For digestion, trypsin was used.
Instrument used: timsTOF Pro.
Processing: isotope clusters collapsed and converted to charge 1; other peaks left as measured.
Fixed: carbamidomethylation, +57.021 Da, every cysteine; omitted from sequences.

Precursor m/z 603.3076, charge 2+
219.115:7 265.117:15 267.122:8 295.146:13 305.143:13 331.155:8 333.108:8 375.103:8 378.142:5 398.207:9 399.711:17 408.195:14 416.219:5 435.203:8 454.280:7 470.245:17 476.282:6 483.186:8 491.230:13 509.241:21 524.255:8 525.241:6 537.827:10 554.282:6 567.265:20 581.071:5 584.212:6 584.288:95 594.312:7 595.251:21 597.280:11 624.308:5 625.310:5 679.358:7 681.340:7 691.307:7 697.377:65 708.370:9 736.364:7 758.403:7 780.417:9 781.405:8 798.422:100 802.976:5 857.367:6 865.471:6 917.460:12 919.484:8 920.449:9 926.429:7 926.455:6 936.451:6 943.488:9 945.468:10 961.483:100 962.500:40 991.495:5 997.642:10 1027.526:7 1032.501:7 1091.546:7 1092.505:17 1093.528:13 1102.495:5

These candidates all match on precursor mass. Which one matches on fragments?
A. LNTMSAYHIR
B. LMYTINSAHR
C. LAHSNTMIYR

Choose B, LMYTINSAHR.

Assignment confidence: high
Assigned peaks:
470.245  y4
584.288  y5 +N
697.377  y6 +I
798.422  y7 +T
399.711  y7(2+)
961.483  y8 +Y
1092.505  y9 +M
408.195  b3 +LMY
509.241  b4 +T
736.364  b6 +IN
295.146  y2-NH3
567.265  y5-NH3
679.358  y6-H2O
780.417  y7-H2O
781.405  y7-NH3
943.488  y8-H2O
491.230  b4-H2O
708.370  a6
594.312  p-H2O(2+)
265.117  internal YT